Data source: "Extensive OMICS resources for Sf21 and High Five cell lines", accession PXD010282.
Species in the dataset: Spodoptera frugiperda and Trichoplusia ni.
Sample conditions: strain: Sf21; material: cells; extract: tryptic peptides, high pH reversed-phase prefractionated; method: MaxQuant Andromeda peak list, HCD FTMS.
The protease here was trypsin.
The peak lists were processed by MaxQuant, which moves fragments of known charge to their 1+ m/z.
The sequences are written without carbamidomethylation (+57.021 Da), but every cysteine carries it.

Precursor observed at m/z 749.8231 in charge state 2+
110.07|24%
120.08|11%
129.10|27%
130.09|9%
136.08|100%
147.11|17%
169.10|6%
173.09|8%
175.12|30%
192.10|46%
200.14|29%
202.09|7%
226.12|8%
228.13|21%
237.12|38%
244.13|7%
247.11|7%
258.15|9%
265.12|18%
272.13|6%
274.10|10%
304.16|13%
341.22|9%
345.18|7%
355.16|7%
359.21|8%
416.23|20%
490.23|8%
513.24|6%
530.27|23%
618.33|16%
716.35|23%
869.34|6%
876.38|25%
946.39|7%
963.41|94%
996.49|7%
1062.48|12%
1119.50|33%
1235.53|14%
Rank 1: YTN(deam)GVSCWNGPSR
How sure: 0.99
Molecular formula: C63H91N19O22S
Precursor error: +0.6 ppm
Bonds covered: 10 of 12
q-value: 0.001
Taxon: Spodoptera frugiperda
Neutral mass: 1497.632 Da
Fragment matches: 175.12 = y1+; 359.21 = y3+; 416.23 = y4+; 530.27 = y5+; 716.35 = y6+; 876.38 = y7+; 963.41 = y8+; 1062.48 = y9+; 1119.50 = y10+; 265.12 = b2+; 513.24 = y5-NH3+; 946.39 = y8-NH3+; 247.11 = b2-H2O+; 237.12 = a2+; 226.12 = int(GVS-H2O); 244.13 = int(GVS); 272.13 = int(N(deam)GV); 274.10 = int(TN(deam)G); 136.08 = Imm-Y